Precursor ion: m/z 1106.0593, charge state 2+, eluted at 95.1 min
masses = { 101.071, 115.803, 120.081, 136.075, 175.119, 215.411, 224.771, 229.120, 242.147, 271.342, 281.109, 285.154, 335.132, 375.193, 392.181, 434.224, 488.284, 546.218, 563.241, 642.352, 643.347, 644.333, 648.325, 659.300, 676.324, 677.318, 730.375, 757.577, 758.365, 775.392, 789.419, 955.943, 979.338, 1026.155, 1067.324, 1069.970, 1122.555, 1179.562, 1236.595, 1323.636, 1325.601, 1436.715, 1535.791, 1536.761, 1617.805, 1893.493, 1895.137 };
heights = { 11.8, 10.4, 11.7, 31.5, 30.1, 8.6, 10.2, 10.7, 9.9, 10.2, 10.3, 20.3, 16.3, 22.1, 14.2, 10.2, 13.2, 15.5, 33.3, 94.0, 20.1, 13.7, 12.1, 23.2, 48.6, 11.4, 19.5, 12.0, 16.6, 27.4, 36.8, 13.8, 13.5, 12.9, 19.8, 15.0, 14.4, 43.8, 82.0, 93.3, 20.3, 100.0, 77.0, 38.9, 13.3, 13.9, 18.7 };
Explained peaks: 120.081 is imm(F), 136.075 is imm(Y), 175.119 is y1, 229.120 is b2, 242.147 is int(GIA), 285.154 is int(GNI), 335.132 is int(YGN), 375.193 is y3, 392.181 is b3, 488.284 is y4, 546.218 is b5-NH3, 563.241 is b5, 642.352 is y6, 659.300 is b6-NH3, 676.324 is b6, 758.365 is b7-NH3, 775.392 is b7, 789.419 is y7, 1122.555 is y10, 1179.562 is y11, 1236.595 is y12, 1323.636 is y13, 1436.715 is y14, 1535.791 is y15
Suggested sequence: DLYGNIVLSGGTTMFPGIAER
Confidence: 99%
Modifications: none; Mass error: -0.0 ppm; Cleavages seen: 14 of 20; Neutral mass: 2210.104 Da

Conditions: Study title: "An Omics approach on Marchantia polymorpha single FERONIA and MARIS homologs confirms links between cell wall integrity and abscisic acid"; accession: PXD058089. The sample derives from Marchantia polymorpha. Sample conditions: run type: fraction series; material: thallus with rhizoids; pooled conditions: Tak-1, Tak-2, Mpfer-1, Mpmri-1; extract: strong cation exchange fractionation; fraction: SCX fraction 5. Proteins were proteolysed with trypsin. Instrument and fragmentation method: Q Exactive Plus, HCD.